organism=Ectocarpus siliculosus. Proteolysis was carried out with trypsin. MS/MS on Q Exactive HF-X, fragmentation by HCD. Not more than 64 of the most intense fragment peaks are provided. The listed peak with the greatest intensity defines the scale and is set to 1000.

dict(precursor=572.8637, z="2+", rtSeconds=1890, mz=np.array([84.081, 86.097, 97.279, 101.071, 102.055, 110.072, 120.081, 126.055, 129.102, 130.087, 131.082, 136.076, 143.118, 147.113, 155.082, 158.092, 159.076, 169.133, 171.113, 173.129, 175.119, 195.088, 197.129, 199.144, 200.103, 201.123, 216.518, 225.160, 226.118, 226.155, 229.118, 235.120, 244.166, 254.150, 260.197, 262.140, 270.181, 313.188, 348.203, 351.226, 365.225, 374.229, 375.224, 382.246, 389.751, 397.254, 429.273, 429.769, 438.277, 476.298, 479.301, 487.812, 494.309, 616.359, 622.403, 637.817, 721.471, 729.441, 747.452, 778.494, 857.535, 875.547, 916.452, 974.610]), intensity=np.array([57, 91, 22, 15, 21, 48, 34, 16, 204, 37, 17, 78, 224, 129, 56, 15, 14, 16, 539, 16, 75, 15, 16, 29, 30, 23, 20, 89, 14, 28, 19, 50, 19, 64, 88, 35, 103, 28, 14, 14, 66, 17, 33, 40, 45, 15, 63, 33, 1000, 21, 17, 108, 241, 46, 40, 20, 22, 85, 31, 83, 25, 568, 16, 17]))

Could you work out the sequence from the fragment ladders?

From precursor m/z 572.8637 and charge 2+, the neutral mass comes to 1143.713 Da.

y series, read from the C-terminus, starting from water plus a proton (19.018):
y1 147.113: +128.095 = K
y2 260.197: +113.084 = L/I
y3 397.254: +137.057 = H
y4 494.309: +97.055 = P
y5 622.403: +128.094 = K
y6 721.471: +99.068 = V
y7 778.494: +57.023 = G
y8 875.547: +97.053 = P
y9 974.610: +99.063 = V
The last y ion falls 170.11 short of MH+, which corresponds to tentatively A + V, or G + L/I, order unknown

b ions in order from the N-terminus, measured from a proton (1.007):
b2 171.113: +170.106 = tentatively A + V, or G + L/I, order unknown
b3 270.181: +99.068 = V

These singly charged ions give only part of the sequence: <gap 170.106>VPGVKPHLK. Read L as L or I.

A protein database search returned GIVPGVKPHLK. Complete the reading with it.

GI weighs 170.106, for the gap of 170.106.
Its calculated mass is 1143.713 Da, and the precursor gives 1143.713.

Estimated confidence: 99%
Fragment ions:
84.08  Imm-K-NH3
86.10  Imm-L/I
110.07  Imm-H
129.10  y1-H2O
130.09  y1-NH3
143.12  a2
147.11  y1
155.08  int PG
169.13  int VP-CO
171.11  b2
197.13  int VP
226.16  int KP
235.12  int PH
254.15  int VPG
260.20  y2
270.18  b3
348.20  int PHL
382.25  int PGVK
389.75  y7++
397.25  y3
438.28  y8++
476.30  y4-H2O
479.30  y9-NH3++
487.81  y9++
494.31  y4
616.36  int PGVKPH
622.40  y5
721.47  y6
778.49  y7
875.55  y8
974.61  y9